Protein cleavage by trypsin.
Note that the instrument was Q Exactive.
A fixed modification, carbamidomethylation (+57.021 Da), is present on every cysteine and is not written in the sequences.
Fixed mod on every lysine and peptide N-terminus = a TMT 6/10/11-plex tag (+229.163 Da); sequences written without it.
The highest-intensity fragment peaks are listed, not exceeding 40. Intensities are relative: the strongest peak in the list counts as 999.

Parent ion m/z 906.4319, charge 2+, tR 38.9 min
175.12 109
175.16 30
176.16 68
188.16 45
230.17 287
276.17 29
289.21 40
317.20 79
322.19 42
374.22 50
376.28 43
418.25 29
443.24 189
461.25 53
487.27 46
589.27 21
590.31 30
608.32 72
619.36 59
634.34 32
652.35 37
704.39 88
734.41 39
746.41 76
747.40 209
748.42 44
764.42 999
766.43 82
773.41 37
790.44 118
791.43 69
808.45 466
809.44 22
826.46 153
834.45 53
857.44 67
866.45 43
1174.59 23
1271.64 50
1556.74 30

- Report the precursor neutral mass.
  1810.849 Da, found by subtracting 1.00728 from the m/z and multiplying the difference by 2.

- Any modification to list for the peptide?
  Yes, the peptide is modified: phosphorylation on S3.

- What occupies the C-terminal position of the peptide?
  K (lysine).

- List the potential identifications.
  SGS[+79.9663]PGPGEGSAGGEK
Confidence in the match: near certain, 99%

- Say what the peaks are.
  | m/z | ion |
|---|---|
| 230.17 | intact tag |
| 289.21 | a1 |
| 317.20 | b1 |
| 374.22 | b2 |
| 376.28 | y1 |
| 443.24 | b3-H3PO4 |
| 619.36 | y4 |
| 834.45 | y7 |
| 857.44 | p-H3PO4(2+) |
| 1174.59 | y11 |
| 1271.64 | y12 |

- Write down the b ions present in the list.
  b1 and b2.

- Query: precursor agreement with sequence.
  The error is -0.6 ppm relative to the theoretical m/z of 906.4325.

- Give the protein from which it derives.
  Transcription intermediary factor 1-beta (TRIM28, Q13263), residues 17 to 31.

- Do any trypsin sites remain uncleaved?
  Missed sites: 0.